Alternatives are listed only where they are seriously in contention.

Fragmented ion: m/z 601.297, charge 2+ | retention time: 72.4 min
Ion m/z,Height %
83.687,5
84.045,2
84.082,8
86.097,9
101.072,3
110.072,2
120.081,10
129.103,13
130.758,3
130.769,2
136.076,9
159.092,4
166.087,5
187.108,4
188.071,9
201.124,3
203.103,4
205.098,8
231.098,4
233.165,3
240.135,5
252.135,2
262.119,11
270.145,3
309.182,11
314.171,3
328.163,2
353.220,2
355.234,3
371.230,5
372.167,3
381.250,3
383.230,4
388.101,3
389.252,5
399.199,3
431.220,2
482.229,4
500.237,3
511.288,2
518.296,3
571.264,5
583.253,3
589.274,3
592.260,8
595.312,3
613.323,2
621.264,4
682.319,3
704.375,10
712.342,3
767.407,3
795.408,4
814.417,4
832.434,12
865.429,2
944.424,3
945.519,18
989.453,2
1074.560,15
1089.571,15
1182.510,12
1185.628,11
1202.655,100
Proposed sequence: TEPTAIQAQGW - 0.90
Modifications: none
Bonds covered: 5 of 10
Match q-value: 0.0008
Protein's organism: Homo sapiens
Measured neutral mass: 1200.579 Da
Assigned peaks:
immonium E-H2O 84.045
immonium L/I 86.097
immonium Q 101.072
immonium W 159.092
a2 203.103
y1 205.098
b2 231.098
y2 262.119
y3-H2O 372.167
b5-H2O 482.229
b5 500.237
y5 589.274
b6-H2O 595.312
b6 613.323
Likely interfering peptide: KEIQWETRL [z=2] - b3 371.230, y3 389.252, y4 518.296, y5 704.375, b6 814.417, y6 832.434, y7 945.519, y8 1074.560

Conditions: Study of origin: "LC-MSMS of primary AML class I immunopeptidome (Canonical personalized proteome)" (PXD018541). The sample originates from Homo sapiens. Sample conditions: material: xenograft tumor from NSG mouse; clinical group: acute myeloid leukemia; extract: MHC class I peptides. The samples were not digested with a protease. Analysis was carried out on Q Exactive HF.